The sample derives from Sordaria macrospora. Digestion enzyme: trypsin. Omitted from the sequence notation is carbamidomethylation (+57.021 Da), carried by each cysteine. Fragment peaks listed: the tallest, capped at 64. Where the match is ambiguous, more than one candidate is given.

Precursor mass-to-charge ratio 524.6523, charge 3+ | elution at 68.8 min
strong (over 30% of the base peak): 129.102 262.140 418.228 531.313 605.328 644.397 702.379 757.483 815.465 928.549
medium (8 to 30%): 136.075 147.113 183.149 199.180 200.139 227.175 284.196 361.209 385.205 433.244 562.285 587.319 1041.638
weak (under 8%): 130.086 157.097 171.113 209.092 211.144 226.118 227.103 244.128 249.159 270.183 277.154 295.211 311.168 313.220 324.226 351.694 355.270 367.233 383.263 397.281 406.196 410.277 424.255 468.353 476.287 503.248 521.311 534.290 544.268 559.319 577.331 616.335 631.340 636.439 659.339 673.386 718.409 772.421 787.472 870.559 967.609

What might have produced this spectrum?
AKLYEPILLLGVDK
Probability: 0.99

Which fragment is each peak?
129.10 -> y1-H2O | 130.09 -> y1-NH3 | 136.08 -> imm(Y) | 147.11 -> y1 | 157.10 -> internal GV | 171.11 -> internal LG | 183.15 -> internal PI-CO | 199.18 -> internal IL-CO | 200.14 -> b2 | 209.09 -> internal EP-H2O | 211.14 -> internal PI | 227.10 -> internal EP | 227.18 -> internal IL | 244.13 -> y2-H2O | 249.16 -> internal LY-CO | 262.14 -> y2 | 270.18 -> internal LGV | 277.15 -> internal LY | 284.20 -> internal LLG | 295.21 -> b3-H2O | 313.22 -> b3 | 324.23 -> internal PIL | 351.69 -> b6++ | 361.21 -> y3 | 383.26 -> internal LLGV | 385.21 -> internal LGVD | 397.28 -> internal LLLG | 406.20 -> internal LYE | 418.23 -> y4 | 476.29 -> b4 | 503.25 -> internal LYEP | 531.31 -> y5 | 534.29 -> internal KLYE | 577.33 -> a5 | 587.32 -> b5-H2O | 605.33 -> b5 | 644.40 -> y6 | 702.38 -> b6 | 757.48 -> y7 | 787.47 -> a7 | 815.47 -> b7 | 870.56 -> y8 | 928.55 -> b8 | 967.61 -> y9 | 1041.64 -> b9